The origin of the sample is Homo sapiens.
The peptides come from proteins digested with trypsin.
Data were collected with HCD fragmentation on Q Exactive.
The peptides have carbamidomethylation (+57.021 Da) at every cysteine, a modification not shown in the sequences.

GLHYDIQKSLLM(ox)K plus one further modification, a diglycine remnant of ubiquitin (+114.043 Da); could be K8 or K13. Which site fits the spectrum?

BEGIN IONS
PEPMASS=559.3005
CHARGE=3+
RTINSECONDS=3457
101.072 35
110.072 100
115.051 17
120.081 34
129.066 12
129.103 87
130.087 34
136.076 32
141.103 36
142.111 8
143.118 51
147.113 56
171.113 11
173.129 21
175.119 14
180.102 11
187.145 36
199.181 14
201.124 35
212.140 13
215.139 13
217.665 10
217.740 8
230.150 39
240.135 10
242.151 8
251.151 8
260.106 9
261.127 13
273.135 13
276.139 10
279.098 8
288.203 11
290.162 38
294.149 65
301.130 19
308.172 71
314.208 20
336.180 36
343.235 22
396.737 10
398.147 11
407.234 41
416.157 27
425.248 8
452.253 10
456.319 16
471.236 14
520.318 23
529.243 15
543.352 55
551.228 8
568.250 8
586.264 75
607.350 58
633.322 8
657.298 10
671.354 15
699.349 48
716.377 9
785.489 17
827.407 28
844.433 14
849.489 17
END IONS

It is on K8, making the peptide GLHYDIQK(gg)SLLM(ox)K. K8, not K13, is consistent with y1 at 147.113, y2 at 294.149 and y5 at 607.350.

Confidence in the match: confident, 99%
Interpreted peaks:
Imm-Q 101.072
Imm-H 110.072
y1-18 129.103
y1-17 130.087
Imm-Y 136.076
a2 143.118
y1 147.113
b2 171.113
int SL-28 173.129
int SL 201.124
y2-64 230.150
int IQ 242.151
int LH 251.151
int LM(ox) 261.127
int HY-28 273.135
y2-18 276.139
int YD 279.098
b3-18 290.162
y2 294.149
int HY 301.130
b3 308.172
int SLL 314.208
y3-64 343.235
y3 407.234
int HYD 416.157
y6^2 425.248
y4-64 456.319
b4 471.236
y4 520.318
int LHYD 529.243
y5-64 543.352
b5-18 568.250
b5 586.264
y5 607.350
a6 671.354
b6 699.349
y6-64 785.489
b7 827.407
y6 849.489